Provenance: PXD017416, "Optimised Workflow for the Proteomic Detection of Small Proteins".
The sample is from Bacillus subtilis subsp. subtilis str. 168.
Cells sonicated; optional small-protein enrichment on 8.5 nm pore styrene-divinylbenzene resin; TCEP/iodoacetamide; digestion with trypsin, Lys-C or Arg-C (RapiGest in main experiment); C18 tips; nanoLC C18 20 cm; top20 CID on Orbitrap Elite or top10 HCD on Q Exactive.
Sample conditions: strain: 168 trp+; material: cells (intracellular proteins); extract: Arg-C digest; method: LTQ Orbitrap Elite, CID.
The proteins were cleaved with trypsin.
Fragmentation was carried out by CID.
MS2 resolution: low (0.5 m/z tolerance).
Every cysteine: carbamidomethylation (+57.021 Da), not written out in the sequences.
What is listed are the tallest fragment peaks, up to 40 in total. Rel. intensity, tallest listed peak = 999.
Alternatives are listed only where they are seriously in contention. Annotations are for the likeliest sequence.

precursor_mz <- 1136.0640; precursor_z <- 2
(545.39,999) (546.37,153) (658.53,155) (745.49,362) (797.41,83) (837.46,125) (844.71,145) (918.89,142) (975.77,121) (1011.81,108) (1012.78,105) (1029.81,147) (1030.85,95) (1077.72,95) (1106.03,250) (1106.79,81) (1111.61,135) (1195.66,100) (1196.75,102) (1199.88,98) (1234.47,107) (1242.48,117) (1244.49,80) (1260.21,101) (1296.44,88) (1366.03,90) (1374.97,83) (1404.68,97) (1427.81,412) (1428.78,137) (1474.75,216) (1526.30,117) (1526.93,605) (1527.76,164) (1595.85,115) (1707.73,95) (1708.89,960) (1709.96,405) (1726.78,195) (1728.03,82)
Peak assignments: 545.39 y5 | 658.53 y6 +I | 745.49 y7 +S | 844.71 y8 +V | 1029.81 y10 +NA | 1111.61 b10 | 1242.48 b11 +M | 1427.81 b13 +NA | 1526.93 b14 +V | 1726.78 b16 +SI | 1595.85 b15-18 | 1708.89 b16-18 | 546.37 y5 M+1 | 1030.85 y10 M+1 | 1428.78 b13 M+1 | 1527.76 b14 M+1 | 1709.96 b16-18 M+1
Proposed peptide: [Delta:H(2)C(2)]-MADPTIVEEVMNAVSIPVMAK 40%